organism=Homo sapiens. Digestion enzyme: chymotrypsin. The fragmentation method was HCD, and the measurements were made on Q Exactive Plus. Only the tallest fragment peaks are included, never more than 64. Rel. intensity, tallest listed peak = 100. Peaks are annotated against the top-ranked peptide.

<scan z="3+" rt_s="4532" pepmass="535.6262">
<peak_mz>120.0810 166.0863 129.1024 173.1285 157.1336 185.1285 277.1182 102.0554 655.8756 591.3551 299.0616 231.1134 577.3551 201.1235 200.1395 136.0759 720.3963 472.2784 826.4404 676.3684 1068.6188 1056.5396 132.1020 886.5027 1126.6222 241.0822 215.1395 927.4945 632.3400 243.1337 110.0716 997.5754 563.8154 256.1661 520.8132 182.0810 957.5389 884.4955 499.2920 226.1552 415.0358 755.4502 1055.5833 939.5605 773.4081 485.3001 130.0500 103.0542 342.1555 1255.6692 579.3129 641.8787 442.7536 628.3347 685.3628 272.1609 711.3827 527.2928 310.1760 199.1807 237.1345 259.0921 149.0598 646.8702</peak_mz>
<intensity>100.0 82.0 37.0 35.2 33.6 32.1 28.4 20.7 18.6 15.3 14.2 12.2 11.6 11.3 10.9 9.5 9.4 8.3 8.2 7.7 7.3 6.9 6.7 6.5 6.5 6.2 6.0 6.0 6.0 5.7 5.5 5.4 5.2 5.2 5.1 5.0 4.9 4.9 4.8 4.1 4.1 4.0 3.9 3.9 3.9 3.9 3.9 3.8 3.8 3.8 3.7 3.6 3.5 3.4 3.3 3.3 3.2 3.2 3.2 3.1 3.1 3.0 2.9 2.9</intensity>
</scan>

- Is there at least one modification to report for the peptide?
  No, none.

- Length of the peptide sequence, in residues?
  Residues: 14.

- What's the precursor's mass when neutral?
  Mass (neutral) 1603.857 Da, computed as (m/z − 1.00728) × 3.

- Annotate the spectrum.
  102.0554 (immonium E), 120.0810 (immonium F), 157.1336 (a2), 166.0863 (y1), 185.1285 (b2), 200.1395 (AK internal), 215.1395 (EL-CO internal), 241.0822 (EE-H2O internal), 243.1337 (EL internal), 256.1661 (b3), 259.0921 (EE internal), 277.1182 (y2-H2O), 591.3551 (b11++), 646.8702 (b12-H2O++), 655.8756 (b12++), 711.3827 (b13-H2O++), 720.3963 (b13++), 755.4502 (b7), 1068.6188 (b10)

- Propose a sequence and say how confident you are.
  #1 ALAKTNRLAELEEF (prob. 0.98)

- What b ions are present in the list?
  b2, b3, b7, b10, b11, b12 and b13.

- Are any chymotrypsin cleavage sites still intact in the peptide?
  The peptide has 3, after L2, L8 and L11.

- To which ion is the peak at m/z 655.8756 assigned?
  The peak at m/z 655.8756 is b12++: the first 12 residues (ALAKTNRLAELE), charge 2+.

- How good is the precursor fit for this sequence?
  The calculated m/z is 535.6263, so the error is -0.1 ppm.